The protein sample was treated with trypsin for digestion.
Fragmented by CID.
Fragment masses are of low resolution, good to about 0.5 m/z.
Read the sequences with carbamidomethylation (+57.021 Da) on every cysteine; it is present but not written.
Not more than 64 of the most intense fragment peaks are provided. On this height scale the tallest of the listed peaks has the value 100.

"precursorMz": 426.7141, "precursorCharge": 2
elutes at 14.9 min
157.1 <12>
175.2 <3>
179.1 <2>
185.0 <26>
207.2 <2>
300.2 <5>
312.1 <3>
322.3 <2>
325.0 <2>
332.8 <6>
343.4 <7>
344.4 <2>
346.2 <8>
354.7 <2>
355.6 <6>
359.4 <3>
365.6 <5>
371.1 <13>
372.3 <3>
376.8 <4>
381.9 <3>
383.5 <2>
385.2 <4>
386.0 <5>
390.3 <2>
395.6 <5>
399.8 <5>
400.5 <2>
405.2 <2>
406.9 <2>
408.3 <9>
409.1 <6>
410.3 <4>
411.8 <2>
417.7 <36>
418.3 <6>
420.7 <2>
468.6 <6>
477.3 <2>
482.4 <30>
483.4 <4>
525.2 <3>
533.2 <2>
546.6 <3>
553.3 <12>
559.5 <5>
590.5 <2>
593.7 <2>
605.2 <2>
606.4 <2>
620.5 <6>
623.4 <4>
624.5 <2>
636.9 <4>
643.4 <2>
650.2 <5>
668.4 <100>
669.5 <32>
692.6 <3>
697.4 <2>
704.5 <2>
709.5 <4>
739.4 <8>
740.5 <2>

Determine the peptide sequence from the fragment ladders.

The precursor at m/z 426.7141 with charge 2+ has a neutral mass of 851.414 Da.

With water plus a proton (19.018) as the starting point, the y ladder from the C-terminus reads:
y1 175.2: +156.2 = R
y? 482.4: +307.2 = tentatively C(+57.02) + F, or C(+57.02) + M(+15.99), order unknown
y? 553.3: +70.9 = A
y? 668.4: +115.1 = D
y? 739.4: +71.0 = A
From the last y ion to the whole peptide (MH+): 113.0 = L/I

b ions read from the N-terminal end; the starting point is a proton (1.007):
b2 185.0: +184.0 = tentatively A + L/I, or P + S, order unknown
b3 300.2: +115.2 = D
b4 371.1: +70.9 = A

Sequence with mass gaps: LADA<gap 307.2>R. I and L are not distinguished.

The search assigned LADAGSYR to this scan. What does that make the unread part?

307.2 Da is GSY, whose residues add up to 307.117.
Calculated mass 851.414 Da; observed 851.414 Da.

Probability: 95%
Peak labels: 175.2 = y_1 +R | 482.4 = y_4 +GSY | 553.3 = y_5 +A | 668.4 = y_6 +D | 739.4 = y_7 +A | 185.0 = b_2 +LA | 300.2 = b_3 +D | 371.1 = b_4 +A | 408.3 = y_3-NH3 | 157.1 = a_2 or y_1-H2O | 417.7 = precursor-H2O++ | 372.3 = b_4 13C | 483.4 = y_4 13C | 669.5 = y_6 13C | 740.5 = y_7 13C